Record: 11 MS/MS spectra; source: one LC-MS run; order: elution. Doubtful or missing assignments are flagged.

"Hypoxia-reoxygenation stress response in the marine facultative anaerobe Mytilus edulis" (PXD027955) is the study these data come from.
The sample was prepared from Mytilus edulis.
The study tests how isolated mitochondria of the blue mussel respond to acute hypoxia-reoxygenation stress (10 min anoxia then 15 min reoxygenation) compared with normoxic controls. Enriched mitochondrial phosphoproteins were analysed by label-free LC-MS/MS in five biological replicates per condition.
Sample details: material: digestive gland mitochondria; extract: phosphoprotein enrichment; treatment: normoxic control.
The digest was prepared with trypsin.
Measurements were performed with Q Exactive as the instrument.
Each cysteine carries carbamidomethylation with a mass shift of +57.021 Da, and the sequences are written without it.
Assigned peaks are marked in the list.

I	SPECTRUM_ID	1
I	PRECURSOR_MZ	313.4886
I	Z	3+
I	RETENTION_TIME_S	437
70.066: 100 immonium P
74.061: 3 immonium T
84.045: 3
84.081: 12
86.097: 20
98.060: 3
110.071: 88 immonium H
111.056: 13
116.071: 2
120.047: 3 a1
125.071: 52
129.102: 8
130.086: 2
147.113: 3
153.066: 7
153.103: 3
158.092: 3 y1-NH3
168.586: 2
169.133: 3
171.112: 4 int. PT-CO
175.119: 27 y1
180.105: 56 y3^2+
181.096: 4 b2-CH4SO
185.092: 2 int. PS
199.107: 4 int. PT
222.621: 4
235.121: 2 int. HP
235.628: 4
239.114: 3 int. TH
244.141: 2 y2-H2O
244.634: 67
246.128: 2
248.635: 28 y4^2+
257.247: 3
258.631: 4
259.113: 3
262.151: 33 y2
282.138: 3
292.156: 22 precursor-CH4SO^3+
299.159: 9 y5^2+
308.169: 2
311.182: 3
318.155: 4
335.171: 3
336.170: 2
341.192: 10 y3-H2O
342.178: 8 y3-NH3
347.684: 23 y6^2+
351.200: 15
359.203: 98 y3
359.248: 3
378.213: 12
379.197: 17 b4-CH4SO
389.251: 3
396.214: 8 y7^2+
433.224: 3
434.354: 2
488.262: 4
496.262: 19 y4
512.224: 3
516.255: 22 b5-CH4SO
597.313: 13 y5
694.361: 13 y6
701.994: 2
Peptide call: M[+15.9949]PPTHPSR (confidence 99%)
Protein: YWHAB_Q_Z (MEDL_42393, A0A8S3TGS3)

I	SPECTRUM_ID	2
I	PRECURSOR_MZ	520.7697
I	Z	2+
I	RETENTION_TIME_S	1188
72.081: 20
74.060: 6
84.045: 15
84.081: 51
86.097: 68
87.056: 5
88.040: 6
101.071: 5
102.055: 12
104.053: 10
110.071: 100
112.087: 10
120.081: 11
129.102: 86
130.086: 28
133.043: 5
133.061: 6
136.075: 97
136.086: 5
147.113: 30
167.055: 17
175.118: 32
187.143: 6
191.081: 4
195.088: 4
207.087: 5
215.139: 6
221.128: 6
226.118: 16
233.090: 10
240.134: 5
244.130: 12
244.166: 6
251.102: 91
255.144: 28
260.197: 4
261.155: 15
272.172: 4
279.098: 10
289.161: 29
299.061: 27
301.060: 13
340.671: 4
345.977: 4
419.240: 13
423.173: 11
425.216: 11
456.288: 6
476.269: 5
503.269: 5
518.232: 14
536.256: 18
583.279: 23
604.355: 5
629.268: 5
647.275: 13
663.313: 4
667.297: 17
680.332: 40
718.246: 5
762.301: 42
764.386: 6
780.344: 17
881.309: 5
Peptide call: no reliable match

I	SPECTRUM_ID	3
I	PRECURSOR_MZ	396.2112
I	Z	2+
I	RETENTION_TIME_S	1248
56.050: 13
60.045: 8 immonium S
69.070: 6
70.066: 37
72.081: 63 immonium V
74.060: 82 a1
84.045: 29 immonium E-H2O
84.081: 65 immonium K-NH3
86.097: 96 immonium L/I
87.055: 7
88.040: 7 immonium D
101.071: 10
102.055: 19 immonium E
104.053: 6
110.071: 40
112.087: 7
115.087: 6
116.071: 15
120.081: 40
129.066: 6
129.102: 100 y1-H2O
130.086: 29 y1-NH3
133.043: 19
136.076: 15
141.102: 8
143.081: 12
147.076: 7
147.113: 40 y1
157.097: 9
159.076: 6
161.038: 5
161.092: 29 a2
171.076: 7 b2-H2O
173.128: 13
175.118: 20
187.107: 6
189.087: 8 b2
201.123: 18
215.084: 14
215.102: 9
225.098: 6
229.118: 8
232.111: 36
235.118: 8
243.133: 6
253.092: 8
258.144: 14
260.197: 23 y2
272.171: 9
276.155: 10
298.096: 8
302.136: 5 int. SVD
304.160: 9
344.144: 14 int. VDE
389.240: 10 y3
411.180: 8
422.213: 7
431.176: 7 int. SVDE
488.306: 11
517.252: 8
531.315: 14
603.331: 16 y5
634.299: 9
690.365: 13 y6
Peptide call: TSVDEIK (confidence 40%); TSVVEEK (confidence 35%)

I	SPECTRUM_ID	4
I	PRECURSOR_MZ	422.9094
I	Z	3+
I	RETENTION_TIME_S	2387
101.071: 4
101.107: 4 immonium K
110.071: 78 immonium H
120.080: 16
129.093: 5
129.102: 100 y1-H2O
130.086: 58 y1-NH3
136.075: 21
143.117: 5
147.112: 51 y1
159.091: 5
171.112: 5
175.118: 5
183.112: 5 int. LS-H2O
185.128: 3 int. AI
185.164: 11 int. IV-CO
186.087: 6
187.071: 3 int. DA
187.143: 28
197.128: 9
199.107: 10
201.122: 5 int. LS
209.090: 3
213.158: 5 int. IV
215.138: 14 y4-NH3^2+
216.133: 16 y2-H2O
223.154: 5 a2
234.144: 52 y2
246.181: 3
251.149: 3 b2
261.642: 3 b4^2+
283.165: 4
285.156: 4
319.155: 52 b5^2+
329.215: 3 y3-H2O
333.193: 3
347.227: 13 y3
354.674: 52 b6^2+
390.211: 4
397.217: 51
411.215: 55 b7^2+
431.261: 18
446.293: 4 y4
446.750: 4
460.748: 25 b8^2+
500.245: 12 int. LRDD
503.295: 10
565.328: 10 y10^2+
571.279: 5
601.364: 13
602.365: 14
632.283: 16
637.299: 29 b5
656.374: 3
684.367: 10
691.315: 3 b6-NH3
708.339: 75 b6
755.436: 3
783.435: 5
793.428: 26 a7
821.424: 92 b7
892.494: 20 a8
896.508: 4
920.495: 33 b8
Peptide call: HLRDDAIVLSK (confidence 99%)
Protein: Dolichyl-diphosphooligosaccharide--protein glycosyltransferase subunit 2 (MEDL_56107, A0A8S3UP20)

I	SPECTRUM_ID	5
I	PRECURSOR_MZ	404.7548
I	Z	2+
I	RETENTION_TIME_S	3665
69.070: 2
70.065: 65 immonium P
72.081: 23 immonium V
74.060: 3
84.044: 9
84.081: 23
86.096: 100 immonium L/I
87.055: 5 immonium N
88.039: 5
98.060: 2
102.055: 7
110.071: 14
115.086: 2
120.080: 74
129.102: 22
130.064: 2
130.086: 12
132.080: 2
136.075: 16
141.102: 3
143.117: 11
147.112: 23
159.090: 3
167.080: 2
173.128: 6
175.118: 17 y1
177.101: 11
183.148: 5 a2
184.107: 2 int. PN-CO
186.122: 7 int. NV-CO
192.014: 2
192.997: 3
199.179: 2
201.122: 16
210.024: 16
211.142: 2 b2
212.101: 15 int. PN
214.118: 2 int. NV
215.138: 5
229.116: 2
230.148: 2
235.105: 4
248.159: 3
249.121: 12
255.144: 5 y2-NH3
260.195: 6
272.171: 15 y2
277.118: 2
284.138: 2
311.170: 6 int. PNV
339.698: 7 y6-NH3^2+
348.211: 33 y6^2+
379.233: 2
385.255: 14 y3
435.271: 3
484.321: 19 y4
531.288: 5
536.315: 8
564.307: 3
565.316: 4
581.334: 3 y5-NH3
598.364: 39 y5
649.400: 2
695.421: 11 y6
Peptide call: LPNVLPR (confidence 95%)
Protein: Constitutive coactivator of PPAR-gamma-like protein 1,Constitutive coactivator of PPAR-gamma-like protein 2 (MEDL_65602, A0A8S3VKE3)

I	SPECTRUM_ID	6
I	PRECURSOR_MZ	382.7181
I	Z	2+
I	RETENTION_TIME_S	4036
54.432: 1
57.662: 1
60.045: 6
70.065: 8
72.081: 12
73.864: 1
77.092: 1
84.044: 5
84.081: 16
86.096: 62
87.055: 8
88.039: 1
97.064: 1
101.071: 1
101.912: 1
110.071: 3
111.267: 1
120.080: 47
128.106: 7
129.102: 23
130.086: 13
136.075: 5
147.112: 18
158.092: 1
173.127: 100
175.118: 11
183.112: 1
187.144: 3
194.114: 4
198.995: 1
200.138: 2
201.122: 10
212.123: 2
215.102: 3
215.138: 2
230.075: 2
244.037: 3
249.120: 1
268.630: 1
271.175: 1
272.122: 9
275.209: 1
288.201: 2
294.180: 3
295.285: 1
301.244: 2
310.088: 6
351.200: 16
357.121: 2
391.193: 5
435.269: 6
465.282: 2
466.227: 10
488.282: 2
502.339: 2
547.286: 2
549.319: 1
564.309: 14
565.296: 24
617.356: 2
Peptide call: not identified

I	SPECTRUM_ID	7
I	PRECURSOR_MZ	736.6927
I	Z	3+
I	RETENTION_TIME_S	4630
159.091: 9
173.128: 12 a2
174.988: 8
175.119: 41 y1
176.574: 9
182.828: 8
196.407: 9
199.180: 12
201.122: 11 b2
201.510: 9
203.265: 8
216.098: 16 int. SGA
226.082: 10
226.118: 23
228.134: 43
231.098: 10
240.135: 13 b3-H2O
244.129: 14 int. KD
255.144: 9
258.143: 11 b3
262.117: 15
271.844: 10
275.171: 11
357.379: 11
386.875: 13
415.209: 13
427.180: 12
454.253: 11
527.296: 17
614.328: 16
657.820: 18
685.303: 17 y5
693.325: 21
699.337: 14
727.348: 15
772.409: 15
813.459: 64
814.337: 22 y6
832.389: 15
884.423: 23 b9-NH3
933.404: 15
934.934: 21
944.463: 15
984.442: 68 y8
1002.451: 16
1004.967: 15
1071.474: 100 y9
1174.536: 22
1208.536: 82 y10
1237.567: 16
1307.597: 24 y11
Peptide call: ISGASEKDIVHSGLEYSMER (confidence 90%)
Protein: glutamate dehydrogenase [NAD(P)(+)] (MEDL_31120, A0A8S3SAR2)

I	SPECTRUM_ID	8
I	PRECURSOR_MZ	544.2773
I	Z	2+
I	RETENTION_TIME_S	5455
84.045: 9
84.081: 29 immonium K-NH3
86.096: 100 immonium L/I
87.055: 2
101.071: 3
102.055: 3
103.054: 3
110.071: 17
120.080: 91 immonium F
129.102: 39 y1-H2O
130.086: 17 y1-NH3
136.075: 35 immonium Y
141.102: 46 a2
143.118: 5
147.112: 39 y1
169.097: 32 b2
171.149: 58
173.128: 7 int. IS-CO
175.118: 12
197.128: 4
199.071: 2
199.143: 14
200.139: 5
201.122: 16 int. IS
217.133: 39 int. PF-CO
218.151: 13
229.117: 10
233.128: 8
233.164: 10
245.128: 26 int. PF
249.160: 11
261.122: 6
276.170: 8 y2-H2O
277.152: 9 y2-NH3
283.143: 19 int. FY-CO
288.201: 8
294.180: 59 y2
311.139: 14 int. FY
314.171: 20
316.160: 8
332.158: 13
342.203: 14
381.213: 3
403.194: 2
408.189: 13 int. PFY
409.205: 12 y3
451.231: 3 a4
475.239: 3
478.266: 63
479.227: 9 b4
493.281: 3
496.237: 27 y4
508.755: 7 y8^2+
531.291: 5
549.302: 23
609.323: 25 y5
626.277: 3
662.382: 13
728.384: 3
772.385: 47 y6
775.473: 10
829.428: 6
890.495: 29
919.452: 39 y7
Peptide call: APFYISDFK (confidence 99%)
Protein: Uncharacterized protein (MEDL_56150, A0A8S3UP95)
Apparently also in the isolation window: VVDLLAPYAK (2+), giving b2 = 199.143, y2 = 218.151, b3 = 314.171, y3 = 381.213, y4 = 478.266, y5 = 549.302, y6 = 662.382, y7 = 775.473, y8 = 890.495

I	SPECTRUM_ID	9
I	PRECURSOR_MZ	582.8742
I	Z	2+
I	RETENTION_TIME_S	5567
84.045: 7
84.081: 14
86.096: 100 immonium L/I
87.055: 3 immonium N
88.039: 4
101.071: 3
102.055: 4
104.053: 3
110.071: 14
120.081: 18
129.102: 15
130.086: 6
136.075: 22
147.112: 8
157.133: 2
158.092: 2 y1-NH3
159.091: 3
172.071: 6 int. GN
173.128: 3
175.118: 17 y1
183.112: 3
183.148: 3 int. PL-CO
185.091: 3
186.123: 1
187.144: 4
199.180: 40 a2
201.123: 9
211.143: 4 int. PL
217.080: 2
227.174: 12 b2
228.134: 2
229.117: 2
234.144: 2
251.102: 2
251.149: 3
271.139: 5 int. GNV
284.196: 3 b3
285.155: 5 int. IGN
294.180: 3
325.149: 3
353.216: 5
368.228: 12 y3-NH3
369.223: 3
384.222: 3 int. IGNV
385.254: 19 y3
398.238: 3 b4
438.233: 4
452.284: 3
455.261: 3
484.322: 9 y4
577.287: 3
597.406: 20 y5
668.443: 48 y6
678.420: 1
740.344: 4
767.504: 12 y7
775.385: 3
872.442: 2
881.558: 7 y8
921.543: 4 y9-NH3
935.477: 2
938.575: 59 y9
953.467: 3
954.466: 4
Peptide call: LIGNVALVPLR (confidence 99%)
Protein: Actin-related protein 2/3 complex subunit 3 (MEDL_48743, A0A8S3U2H8)

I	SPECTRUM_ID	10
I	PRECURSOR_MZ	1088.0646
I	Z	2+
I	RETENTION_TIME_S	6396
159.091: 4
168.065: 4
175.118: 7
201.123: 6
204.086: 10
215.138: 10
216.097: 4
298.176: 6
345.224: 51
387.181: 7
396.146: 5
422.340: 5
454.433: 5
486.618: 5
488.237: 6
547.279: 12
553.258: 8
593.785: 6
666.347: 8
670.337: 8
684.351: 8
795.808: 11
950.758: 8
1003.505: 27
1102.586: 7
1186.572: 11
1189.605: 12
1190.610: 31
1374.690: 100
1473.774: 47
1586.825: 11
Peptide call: no reliable match

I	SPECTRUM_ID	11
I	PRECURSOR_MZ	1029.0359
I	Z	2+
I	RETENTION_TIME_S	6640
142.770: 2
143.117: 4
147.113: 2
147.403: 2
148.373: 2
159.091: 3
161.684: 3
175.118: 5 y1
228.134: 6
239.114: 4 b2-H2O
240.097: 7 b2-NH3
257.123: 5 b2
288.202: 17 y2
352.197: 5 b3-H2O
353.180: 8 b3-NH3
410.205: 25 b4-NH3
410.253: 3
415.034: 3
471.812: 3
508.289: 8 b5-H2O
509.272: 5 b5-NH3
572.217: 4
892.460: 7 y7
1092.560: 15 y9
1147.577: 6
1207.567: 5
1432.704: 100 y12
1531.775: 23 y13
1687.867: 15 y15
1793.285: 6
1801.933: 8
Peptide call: QQIGVVPQDTVLFNDDIR (confidence 90%)
Protein: ATP-binding cassette sub-family B member 6 (MEDL_62644, A0A8S3V123)